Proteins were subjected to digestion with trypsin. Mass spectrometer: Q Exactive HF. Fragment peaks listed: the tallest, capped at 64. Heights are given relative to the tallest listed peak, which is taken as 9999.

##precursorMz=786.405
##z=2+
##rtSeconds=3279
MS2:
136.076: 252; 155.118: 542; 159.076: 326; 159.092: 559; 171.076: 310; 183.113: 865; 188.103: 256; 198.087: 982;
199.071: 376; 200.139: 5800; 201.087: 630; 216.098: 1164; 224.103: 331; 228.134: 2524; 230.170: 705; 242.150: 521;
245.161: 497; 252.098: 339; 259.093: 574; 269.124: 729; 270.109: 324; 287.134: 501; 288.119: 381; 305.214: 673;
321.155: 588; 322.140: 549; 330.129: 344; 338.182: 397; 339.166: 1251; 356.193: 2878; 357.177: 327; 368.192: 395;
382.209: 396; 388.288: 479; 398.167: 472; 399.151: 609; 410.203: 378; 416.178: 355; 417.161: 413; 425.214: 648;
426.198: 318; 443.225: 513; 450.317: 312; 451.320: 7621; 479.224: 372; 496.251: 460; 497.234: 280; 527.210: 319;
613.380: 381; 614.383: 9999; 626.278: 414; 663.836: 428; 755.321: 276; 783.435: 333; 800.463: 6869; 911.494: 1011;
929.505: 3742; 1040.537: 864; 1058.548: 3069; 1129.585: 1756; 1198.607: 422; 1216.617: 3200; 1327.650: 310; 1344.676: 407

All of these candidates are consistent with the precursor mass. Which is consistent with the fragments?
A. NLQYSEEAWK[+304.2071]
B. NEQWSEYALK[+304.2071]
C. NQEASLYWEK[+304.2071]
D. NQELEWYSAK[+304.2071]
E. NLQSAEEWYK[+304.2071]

Answer: E

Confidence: 99%
Fragment annotation: {"136.076": "Imm-Y", "159.076": "int SA", "159.092": "Imm-W", "188.103": "int QS-CO", "198.087": "int QS-H2O", "200.139": "a2", "201.087": "int AE", "216.098": "int QS", "228.134": "b2", "242.150": "int LQ", "259.093": "int EE", "269.124": "int QSA-H2O", "270.109": "int SAE-H2O", "287.134": "int QSA", "288.119": "int SAE", "305.214": "intact tag", "330.129": "int AEE", "338.182": "b3-H2O", "339.166": "b3-NH3", "356.193": "b3", "416.178": "int QSAE", "417.161": "int SAEE", "425.214": "b4-H2O", "426.198": "b4-NH3", "443.225": "b4", "451.320": "y1", "496.251": "b5-H2O", "497.234": "b5-NH3", "614.383": "y2", "626.278": "b6-NH3", "663.836": "y8-H2O 2+", "755.321": "b7-NH3", "783.435": "y3-NH3", "800.463": "y3", "911.494": "y4-H2O", "929.505": "y4", "1040.537": "y5-H2O", "1058.548": "y5", "1129.585": "y6", "1198.607": "y7-H2O", "1216.617": "y7", "1327.650": "y8-NH3", "1344.676": "y8"}